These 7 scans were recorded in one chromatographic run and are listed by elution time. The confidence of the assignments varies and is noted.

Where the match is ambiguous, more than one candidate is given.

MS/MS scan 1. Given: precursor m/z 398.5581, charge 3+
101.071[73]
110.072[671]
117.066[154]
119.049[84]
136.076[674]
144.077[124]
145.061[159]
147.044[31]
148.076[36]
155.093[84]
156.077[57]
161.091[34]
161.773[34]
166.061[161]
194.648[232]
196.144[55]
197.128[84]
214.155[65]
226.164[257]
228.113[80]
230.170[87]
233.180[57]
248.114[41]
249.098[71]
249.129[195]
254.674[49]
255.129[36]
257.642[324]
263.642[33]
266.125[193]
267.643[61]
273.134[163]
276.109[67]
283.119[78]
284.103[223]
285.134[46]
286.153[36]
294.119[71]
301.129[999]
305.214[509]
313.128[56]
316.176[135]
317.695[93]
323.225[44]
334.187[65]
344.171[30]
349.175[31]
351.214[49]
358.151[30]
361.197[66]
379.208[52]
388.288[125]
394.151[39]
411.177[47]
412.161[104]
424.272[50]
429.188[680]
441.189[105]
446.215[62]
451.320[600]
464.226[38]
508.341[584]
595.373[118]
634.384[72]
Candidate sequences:
1) YHQIGSGK[+304.2071] (0.90)
Monoisotopic mass: 1192.6525 Da
Precursor mass error: -0.0 ppm
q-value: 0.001
Species: Homo sapiens
Residues whose order the peaks leave open: Y1-H2, I4-G5
Ions assigned:
101.071[73] "imm(Q)"
110.072[671] "imm(H)"
117.066[154] "internal-GS-CO"
119.049[84] "none"
136.076[674] "imm(Y)"
144.077[124] "none"
145.061[159] "internal-GS"
147.044[31] "none"
148.076[36] "none"
155.093[84] "none"
156.077[57] "none"
161.091[34] "none"
161.773[34] "none"
166.061[161] "none"
194.648[232] "none"
196.144[55] "none"
197.128[84] "none"
214.155[65] "none"
226.164[257] "y1++"
228.113[80] "none"
230.170[87] "none"
233.180[57] "none"
248.114[41] "none"
249.098[71] "none"
249.129[195] "none"
254.674[49] "y2++"
255.129[36] "none"
257.642[324] "none"
263.642[33] "none"
266.125[193] "internal-HQ"
267.643[61] "none"
273.134[163] "a2"
276.109[67] "none"
283.119[78] "b2-H2O"
284.103[223] "none"
285.134[46] "none"
286.153[36] "none"
294.119[71] "none"
301.129[999] "b2"
305.214[509] "whole tag"
313.128[56] "none"
316.176[135] "none"
317.695[93] "y4-H2O++"
323.225[44] "none"
334.187[65] "none"
344.171[30] "none"
349.175[31] "none"
351.214[49] "none"
358.151[30] "none"
361.197[66] "none"
379.208[52] "internal-HQI"
388.288[125] "none"
394.151[39] "none"
411.177[47] "b3-H2O"
412.161[104] "b3-NH3"
424.272[50] "none"
429.188[680] "b3"
441.189[105] "none"
446.215[62] "none"
451.320[600] "y1"
464.226[38] "none"
508.341[584] "y2"
595.373[118] "y3"
634.384[72] "y4-H2O"

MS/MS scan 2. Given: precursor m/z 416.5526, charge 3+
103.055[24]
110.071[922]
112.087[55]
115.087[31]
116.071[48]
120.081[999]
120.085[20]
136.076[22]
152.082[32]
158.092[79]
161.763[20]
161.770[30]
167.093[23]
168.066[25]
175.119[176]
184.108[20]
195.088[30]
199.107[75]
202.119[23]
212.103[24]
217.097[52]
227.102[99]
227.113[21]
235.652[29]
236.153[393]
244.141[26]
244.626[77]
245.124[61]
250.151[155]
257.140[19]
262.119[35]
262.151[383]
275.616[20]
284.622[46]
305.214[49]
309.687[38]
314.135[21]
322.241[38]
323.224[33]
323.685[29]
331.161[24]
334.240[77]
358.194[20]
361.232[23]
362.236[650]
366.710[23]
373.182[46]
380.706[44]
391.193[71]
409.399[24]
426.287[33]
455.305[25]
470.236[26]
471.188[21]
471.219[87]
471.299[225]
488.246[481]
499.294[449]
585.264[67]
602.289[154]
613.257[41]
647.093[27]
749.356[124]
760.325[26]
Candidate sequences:
1) [+304.2071]-GHFNPESR (0.99)
Monoisotopic mass: 1246.6379 Da
Precursor mass error: -1.6 ppm
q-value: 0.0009
Species: Homo sapiens
Specificity: one end was not made by the enzyme
Residues whose order the peaks leave open: none
Ions assigned:
103.055[24] "none"
110.071[922] "imm(H)"
112.087[55] "imm(R-NH3)"
115.087[31] "none"
116.071[48] "none"
120.081[999] "imm(F)"
120.085[20] "none"
136.076[22] "none"
152.082[32] "none"
158.092[79] "y1-NH3"
161.763[20] "none"
161.770[30] "none"
167.093[23] "none"
168.066[25] "none"
175.119[176] "y1"
184.108[20] "internal-NP-CO"
195.088[30] "none"
199.107[75] "internal-PE-CO"
202.119[23] "none"
212.103[24] "internal-NP"
217.097[52] "none"
227.102[99] "internal-PE"
227.113[21] "none"
235.652[29] "none"
236.153[393] "none"
244.141[26] "y2-H2O"
244.626[77] "y4++"
245.124[61] "y2-NH3"
250.151[155] "b2++"
257.140[19] "none"
262.119[35] "internal-FN"
262.151[383] "y2"
275.616[20] "none"
284.622[46] "none"
305.214[49] "whole tag"
309.687[38] "none"
314.135[21] "internal-PES"
322.241[38] "none"
323.224[33] "none"
323.685[29] "b3++"
331.161[24] "none"
334.240[77] "a1"
358.194[20] "none"
361.232[23] "none"
362.236[650] "b1"
366.710[23] "none"
373.182[46] "y3-H2O"
380.706[44] "b4++"
391.193[71] "y3"
409.399[24] "none"
426.287[33] "none"
455.305[25] "none"
470.236[26] "y4-H2O"
471.188[21] "none"
471.219[87] "y4-NH3"
471.299[225] "a2"
488.246[481] "y4"
499.294[449] "b2"
585.264[67] "y5-NH3"
602.289[154] "y5"
613.257[41] "none"
647.093[27] "none"
749.356[124] "y6"
760.325[26] "none"

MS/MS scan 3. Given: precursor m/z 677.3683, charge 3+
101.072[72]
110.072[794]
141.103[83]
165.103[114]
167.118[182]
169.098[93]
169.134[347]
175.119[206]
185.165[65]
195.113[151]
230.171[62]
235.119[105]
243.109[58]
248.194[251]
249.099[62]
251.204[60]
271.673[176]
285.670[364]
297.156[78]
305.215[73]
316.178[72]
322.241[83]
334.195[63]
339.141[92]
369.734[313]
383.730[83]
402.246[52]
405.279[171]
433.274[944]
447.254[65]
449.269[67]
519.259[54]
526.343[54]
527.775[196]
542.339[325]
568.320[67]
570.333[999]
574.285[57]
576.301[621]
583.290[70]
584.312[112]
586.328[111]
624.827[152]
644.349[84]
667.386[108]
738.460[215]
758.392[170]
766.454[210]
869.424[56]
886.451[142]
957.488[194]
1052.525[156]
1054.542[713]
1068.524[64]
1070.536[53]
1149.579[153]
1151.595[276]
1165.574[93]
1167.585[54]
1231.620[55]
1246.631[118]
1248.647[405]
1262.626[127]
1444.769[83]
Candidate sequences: not identified

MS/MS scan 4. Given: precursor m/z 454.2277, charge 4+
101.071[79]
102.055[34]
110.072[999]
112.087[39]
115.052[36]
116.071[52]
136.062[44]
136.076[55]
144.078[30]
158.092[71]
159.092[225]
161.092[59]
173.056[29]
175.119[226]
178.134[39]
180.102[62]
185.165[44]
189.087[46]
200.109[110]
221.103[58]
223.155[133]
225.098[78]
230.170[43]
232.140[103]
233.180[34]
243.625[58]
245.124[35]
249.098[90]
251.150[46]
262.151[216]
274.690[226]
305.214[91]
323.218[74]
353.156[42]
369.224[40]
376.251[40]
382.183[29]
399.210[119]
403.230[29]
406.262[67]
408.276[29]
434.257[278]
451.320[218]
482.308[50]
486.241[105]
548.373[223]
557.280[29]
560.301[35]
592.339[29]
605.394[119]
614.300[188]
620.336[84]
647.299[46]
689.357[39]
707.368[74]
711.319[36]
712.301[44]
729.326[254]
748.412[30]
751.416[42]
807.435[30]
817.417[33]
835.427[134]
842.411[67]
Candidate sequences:
1) [+304.2071]-EWSQHIN[+0.9840]GASHSR (0.99)
Monoisotopic mass: 1812.8828 Da
Precursor mass error: -0.6 ppm
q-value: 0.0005
Species: Homo sapiens
Residues whose order the peaks leave open: none
Ions assigned:
101.071[79] "imm(Q)"
102.055[34] "imm(E)"
110.072[999] "imm(H)"
112.087[39] "imm(R-NH3)"
115.052[36] "none"
116.071[52] "none"
136.062[44] "none"
136.076[55] "none"
144.078[30] "none"
158.092[71] "y1-NH3"
159.092[225] "imm(W)"
161.092[59] "none"
173.056[29] "internal-N[+0.9840]G"
175.119[226] "y1"
178.134[39] "none"
180.102[62] "none"
185.165[44] "none"
189.087[46] "none"
200.109[110] "y3++"
221.103[58] "none"
223.155[133] "internal-HI-CO"
225.098[78] "internal-SH"
230.170[43] "none"
232.140[103] "none"
233.180[34] "none"
243.625[58] "y4++"
245.124[35] "y2-NH3"
249.098[90] "none"
251.150[46] "internal-HI"
262.151[216] "y2"
274.690[226] "none"
305.214[91] "whole tag"
323.218[74] "none"
353.156[42] "internal-SQH"
369.224[40] "none"
376.251[40] "none"
382.183[29] "y3-NH3"
399.210[119] "y3"
403.230[29] "none"
406.262[67] "a1"
408.276[29] "none"
434.257[278] "b1"
451.320[218] "none"
482.308[50] "none"
486.241[105] "y4"
548.373[223] "none"
557.280[29] "y5"
560.301[35] "none"
592.339[29] "a2"
605.394[119] "none"
614.300[188] "y6"
620.336[84] "b2"
647.299[46] "none"
689.357[39] "b3-H2O"
707.368[74] "b3"
711.319[36] "y7-H2O"
712.301[44] "y7-NH3"
729.326[254] "y7"
748.412[30] "none"
751.416[42] "none"
807.435[30] "a4"
817.417[33] "b4-H2O"
835.427[134] "b4"
842.411[67] "y8"

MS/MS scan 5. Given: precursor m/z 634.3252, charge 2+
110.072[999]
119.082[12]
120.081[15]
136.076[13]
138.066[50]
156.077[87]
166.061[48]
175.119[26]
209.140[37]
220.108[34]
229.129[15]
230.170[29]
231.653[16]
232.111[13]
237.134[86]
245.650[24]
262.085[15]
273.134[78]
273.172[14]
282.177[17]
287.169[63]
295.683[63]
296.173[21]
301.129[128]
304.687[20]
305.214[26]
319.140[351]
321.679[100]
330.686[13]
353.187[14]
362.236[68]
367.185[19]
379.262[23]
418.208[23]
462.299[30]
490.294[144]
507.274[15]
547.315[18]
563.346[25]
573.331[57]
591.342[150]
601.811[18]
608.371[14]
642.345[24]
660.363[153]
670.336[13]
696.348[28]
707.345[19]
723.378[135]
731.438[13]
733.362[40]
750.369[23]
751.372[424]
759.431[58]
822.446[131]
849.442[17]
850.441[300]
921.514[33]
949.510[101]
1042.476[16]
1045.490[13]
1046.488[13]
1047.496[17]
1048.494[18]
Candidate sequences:
1) [+304.2071]-GQTC[+57.0215]VVHY (0.98)
Monoisotopic mass: 1266.6351 Da
Precursor mass error: +0.6 ppm
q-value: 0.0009
Specificity: one end was not made by the enzyme
Residues whose order the peaks leave open: H7-Y8
Ions assigned:
110.072[999] "imm(H)"
119.082[12] "none"
120.081[15] "none"
136.076[13] "imm(Y)"
138.066[50] "none"
156.077[87] "none"
166.061[48] "none"
175.119[26] "none"
209.140[37] "internal-VH-CO"
220.108[34] "none"
229.129[15] "none"
230.170[29] "none"
231.653[16] "none"
232.111[13] "none"
237.134[86] "internal-VH"
245.650[24] "none"
262.085[15] "internal-TC[+57.0215]"
273.134[78] "none"
273.172[14] "none"
282.177[17] "none"
287.169[63] "none"
295.683[63] "none"
296.173[21] "none"
301.129[128] "y2-H2O"
304.687[20] "none"
305.214[26] "whole tag"
319.140[351] "y2"
321.679[100] "none"
330.686[13] "none"
353.187[14] "none"
362.236[68] "b1"
367.185[19] "none"
379.262[23] "none"
418.208[23] "y3"
462.299[30] "a2"
490.294[144] "b2"
507.274[15] "none"
547.315[18] "none"
563.346[25] "a3"
573.331[57] "b3-H2O"
591.342[150] "b3"
601.811[18] "none"
608.371[14] "none"
642.345[24] "none"
660.363[153] "none"
670.336[13] "none"
696.348[28] "none"
707.345[19] "none"
723.378[135] "a4"
731.438[13] "none"
733.362[40] "b4-H2O"
750.369[23] "none"
751.372[424] "b4"
759.431[58] "none"
822.446[131] "a5"
849.442[17] "none"
850.441[300] "b5"
921.514[33] "a6"
949.510[101] "b6"
1042.476[16] "none"
1045.490[13] "none"
1046.488[13] "none"
1047.496[17] "none"
1048.494[18] "none"

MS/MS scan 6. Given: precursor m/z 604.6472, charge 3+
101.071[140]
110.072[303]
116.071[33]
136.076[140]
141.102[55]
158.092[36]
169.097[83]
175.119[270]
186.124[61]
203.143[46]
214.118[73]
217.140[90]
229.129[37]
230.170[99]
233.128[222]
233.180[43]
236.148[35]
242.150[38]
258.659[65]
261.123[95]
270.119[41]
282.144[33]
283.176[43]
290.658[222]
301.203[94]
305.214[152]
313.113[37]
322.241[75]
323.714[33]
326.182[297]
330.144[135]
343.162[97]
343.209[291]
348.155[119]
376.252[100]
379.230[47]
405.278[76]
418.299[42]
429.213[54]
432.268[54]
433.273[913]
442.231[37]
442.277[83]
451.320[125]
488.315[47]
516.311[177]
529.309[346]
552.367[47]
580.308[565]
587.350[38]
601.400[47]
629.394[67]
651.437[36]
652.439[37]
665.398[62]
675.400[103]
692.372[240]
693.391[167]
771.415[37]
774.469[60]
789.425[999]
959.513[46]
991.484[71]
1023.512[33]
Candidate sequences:
1) [+304.2071]-QM[+15.9949]LQSDPYSVPAR (0.99)
Monoisotopic mass: 1810.9208 Da
Precursor mass error: -0.6 ppm
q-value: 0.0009
Species: Homo sapiens
Specificity: one end was not made by the enzyme
Residues whose order the peaks leave open: S5-D6, P11-A12
Ions assigned:
101.071[140] "imm(Q)"
110.072[303] "none"
116.071[33] "none"
136.076[140] "imm(Y)"
141.102[55] "internal-PA-CO"
158.092[36] "y1-NH3"
169.097[83] "internal-PA"
175.119[270] "y1"
186.124[61] "none"
203.143[46] "none"
214.118[73] "none"
217.140[90] "none"
229.129[37] "y2-NH3"
230.170[99] "none"
233.128[222] "internal-PY-CO"
233.180[43] "none"
236.148[35] "none"
242.150[38] "internal-LQ"
258.659[65] "none"
261.123[95] "internal-PY"
270.119[41] "none"
282.144[33] "none"
283.176[43] "none"
290.658[222] "none"
301.203[94] "none"
305.214[152] "whole tag"
313.113[37] "none"
322.241[75] "none"
323.714[33] "none"
326.182[297] "y3-NH3"
330.144[135] "internal-PYS-H2O"
343.162[97] "none"
343.209[291] "y3"
348.155[119] "internal-PYS"
376.252[100] "none"
379.230[47] "none"
405.278[76] "a1"
418.299[42] "none"
429.213[54] "none"
432.268[54] "none"
433.273[913] "b1"
442.231[37] "none"
442.277[83] "y4"
451.320[125] "none"
488.315[47] "none"
516.311[177] "b2-CH4SO"
529.309[346] "y5"
552.367[47] "none"
580.308[565] "b2"
587.350[38] "none"
601.400[47] "none"
629.394[67] "b3-CH4SO"
651.437[36] "none"
652.439[37] "none"
665.398[62] "a3"
675.400[103] "none"
692.372[240] "y6"
693.391[167] "b3"
771.415[37] "y7-H2O"
774.469[60] "none"
789.425[999] "y7"
959.513[46] "b6-CH4SO"
991.484[71] "y9"
1023.512[33] "b6"

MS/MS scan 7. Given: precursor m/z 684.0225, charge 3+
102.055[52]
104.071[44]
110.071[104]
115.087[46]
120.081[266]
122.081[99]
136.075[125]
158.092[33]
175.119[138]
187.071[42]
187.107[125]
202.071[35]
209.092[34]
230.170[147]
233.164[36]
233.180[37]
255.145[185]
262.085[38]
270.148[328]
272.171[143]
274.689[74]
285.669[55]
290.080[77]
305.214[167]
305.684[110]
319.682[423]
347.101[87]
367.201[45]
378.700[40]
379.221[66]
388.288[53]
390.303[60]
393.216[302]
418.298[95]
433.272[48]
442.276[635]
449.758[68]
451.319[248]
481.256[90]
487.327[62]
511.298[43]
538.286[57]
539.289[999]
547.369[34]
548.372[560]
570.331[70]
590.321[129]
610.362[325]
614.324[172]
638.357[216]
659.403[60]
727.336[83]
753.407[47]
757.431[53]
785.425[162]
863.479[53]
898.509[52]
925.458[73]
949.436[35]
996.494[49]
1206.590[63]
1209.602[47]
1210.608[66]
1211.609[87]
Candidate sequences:
1) [+304.2071]-D[-18.0106]HVFLC[+57.0215]EGEEPK[+304.2071] (0.90)
Monoisotopic mass: 2049.0487 Da
Precursor mass error: -1.5 ppm
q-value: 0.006
Species: Homo sapiens
Residues whose order the peaks leave open: D1-H2, C6-E7, G8-E10
Ions assigned:
102.055[52] "imm(E)"
104.071[44] "none"
110.071[104] "imm(H)"
115.087[46] "none"
120.081[266] "imm(F)"
122.081[99] "none"
136.075[125] "none"
158.092[33] "none"
175.119[138] "none"
187.071[42] "internal-EG"
187.107[125] "none"
202.071[35] "none"
209.092[34] "none"
230.170[147] "none"
233.164[36] "none"
233.180[37] "none"
255.145[185] "none"
262.085[38] "internal-C[+57.0215]E-CO"
270.148[328] "b2++"
272.171[143] "none"
274.689[74] "y2++"
285.669[55] "none"
290.080[77] "internal-C[+57.0215]E"
305.214[167] "whole tag"
305.684[110] "none"
319.682[423] "b3++"
347.101[87] "internal-C[+57.0215]EG"
367.201[45] "none"
378.700[40] "none"
379.221[66] "none"
388.288[53] "none"
390.303[60] "none"
393.216[302] "b4++"
418.298[95] "none"
433.272[48] "none"
442.276[635] "none"
449.758[68] "b5++"
451.319[248] "y1"
481.256[90] "none"
487.327[62] "none"
511.298[43] "a2"
538.286[57] "none"
539.289[999] "b2"
547.369[34] "none"
548.372[560] "y2"
570.331[70] "none"
590.321[129] "none"
610.362[325] "a3"
614.324[172] "none"
638.357[216] "b3"
659.403[60] "y3-H2O"
727.336[83] "none"
753.407[47] "none"
757.431[53] "a4"
785.425[162] "b4"
863.479[53] "y5"
898.509[52] "b5"
925.458[73] "none"
949.436[35] "none"
996.494[49] "none"
1206.590[63] "none"
1209.602[47] "none"
1210.608[66] "none"
1211.609[87] "none"

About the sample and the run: Biological source: Homo sapiens. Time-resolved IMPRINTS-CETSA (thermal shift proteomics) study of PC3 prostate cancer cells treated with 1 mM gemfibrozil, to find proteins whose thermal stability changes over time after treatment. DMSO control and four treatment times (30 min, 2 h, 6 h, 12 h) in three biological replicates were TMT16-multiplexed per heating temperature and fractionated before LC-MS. The sample: strain: PC3; fraction: 5. enzyme=trypsin. The instrument was Q Exactive, and the fragmentation method was HCD.